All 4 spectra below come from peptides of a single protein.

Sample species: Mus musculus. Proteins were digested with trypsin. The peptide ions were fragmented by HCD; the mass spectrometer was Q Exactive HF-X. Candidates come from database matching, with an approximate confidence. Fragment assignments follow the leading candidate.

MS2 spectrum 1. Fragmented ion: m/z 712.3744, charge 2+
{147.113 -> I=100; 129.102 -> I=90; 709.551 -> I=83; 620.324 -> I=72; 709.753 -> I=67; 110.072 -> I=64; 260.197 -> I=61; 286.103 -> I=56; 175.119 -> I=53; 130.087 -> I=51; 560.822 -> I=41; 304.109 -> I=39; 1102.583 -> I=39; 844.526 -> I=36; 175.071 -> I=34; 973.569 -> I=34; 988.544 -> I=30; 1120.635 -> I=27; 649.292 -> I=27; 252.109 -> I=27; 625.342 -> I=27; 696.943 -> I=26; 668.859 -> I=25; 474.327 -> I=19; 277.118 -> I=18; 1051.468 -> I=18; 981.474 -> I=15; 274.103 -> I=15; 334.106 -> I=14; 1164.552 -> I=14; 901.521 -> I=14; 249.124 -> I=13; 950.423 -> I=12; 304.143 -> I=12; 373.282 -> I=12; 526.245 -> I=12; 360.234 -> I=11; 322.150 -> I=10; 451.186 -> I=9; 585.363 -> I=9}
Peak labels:
| m/z | ion |
|---|---|
| 147.113 | y1+ |
| 260.197 | y2+ |
| 373.282 | y3+ |
| 474.327 | y4+ |
| 844.526 | y7+ |
| 973.569 | y8+ |
| 1120.635 | y9+ |
| 560.822 | y9++ |
| 625.342 | y10++ |
| 668.859 | y11++ |
| 175.071 | b2+ |
| 451.186 | b4+ |
| 950.423 | b8+ |
| 1051.468 | b9+ |
| 1164.552 | b10+ |
| 129.102 | y1-H2O+ |
| 130.087 | y1-NH3+ |
| 585.363 | y5-NH3+ |
| 286.103 | b3-H2O+ |
| 249.124 | internal EF-CO |
| 277.118 | internal EF |
Top candidate: SSEFENKQTLLK
Confidence: 0.99
Lower-ranked matches: none

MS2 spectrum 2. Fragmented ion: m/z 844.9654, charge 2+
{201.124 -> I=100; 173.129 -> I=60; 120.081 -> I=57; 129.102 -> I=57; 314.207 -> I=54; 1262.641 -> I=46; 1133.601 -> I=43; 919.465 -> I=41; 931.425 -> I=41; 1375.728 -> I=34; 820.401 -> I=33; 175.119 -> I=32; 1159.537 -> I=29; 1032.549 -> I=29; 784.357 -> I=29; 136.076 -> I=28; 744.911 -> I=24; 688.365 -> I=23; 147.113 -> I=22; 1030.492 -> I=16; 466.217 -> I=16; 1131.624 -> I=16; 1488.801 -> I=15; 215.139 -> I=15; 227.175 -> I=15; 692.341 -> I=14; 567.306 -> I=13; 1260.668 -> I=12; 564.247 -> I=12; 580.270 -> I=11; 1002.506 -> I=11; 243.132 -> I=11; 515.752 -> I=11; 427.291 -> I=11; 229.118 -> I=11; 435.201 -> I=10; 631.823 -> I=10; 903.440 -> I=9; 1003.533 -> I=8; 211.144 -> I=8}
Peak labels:
| m/z | ion |
|---|---|
| 175.119 | y1+ |
| 435.201 | y3+ |
| 564.247 | y4+ |
| 692.341 | y5+ |
| 820.401 | y6+ |
| 919.465 | y7+ |
| 1032.549 | y8+ |
| 1133.601 | y9+ |
| 567.306 | y9++ |
| 1262.641 | y10+ |
| 631.823 | y10++ |
| 1375.728 | y11+ |
| 688.365 | y11++ |
| 1488.801 | y12+ |
| 744.911 | y12++ |
| 201.124 | b2+ |
| 314.207 | b3+ |
| 427.291 | b4+ |
| 173.129 | a2+ |
| 215.139 | internal TL |
| 227.175 | internal IL |
| 243.132 | internal LE |
Top candidate: TVILETLVQKEMER
Confidence: 0.99
Lower-ranked matches: none

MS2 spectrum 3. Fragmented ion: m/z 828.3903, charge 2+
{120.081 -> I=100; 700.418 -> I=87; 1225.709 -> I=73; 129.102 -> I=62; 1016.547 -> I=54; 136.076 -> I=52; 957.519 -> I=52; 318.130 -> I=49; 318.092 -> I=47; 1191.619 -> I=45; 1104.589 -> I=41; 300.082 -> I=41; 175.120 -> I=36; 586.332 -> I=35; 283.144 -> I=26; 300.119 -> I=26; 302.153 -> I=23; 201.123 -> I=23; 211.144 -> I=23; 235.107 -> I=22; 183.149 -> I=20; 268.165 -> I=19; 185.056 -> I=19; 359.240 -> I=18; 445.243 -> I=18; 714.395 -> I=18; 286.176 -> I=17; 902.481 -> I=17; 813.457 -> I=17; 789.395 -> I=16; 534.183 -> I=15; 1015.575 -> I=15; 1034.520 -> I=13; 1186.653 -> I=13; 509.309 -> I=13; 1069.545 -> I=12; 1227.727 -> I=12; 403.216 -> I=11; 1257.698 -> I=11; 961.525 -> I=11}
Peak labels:
| m/z | ion |
|---|---|
| 175.120 | y1+ |
| 359.240 | y3+ |
| 700.418 | y6+ |
| 957.519 | y8+ |
| 1104.589 | y9+ |
| 1191.619 | y10+ |
| 318.092 | b3+ |
| 586.332 | y5-NH3+ |
| 185.056 | b2-H2O+ |
| 300.082 | b3-H2O+ |
| 534.183 | b5-H2O+ |
| 183.149 | internal PL-CO |
| 211.144 | internal PL |
| 235.107 | internal FS |
| 120.081 | F immonium |
Top candidate: DSDFSFQEPLMALR
Confidence: 0.99
Lower-ranked matches: none

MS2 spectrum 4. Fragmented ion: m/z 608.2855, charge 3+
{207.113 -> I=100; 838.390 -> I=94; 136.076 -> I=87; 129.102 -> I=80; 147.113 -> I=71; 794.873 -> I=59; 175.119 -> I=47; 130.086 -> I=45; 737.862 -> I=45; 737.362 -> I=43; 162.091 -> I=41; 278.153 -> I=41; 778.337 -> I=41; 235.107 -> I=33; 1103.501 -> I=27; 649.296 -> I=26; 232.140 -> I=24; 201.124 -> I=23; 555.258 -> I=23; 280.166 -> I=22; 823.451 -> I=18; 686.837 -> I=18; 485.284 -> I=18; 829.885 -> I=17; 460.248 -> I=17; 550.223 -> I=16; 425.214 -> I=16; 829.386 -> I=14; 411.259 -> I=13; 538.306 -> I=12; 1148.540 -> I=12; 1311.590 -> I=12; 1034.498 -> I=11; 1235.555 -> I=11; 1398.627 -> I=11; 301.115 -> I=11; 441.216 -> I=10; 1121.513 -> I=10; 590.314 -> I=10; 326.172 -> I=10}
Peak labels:
| m/z | ion |
|---|---|
| 147.113 | y1+ |
| 278.153 | y2+ |
| 441.216 | y3+ |
| 555.258 | y4+ |
| 686.837 | y10++ |
| 737.362 | y11++ |
| 794.873 | y12++ |
| 838.390 | y13++ |
| 235.107 | b2+ |
| 129.102 | y1-H2O+ |
| 130.086 | y1-NH3+ |
| 829.386 | y13-H2O++ |
| 829.885 | y13-NH3++ |
| 207.113 | a2+ |
| 136.076 | Y immonium |
| 737.862 | y11++ isotope |
Top candidate: FSDTQYQRIENYMK
Confidence: 0.99
Lower-ranked matches: none

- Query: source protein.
  Serine-protein kinase ATM (Atm, Q62388).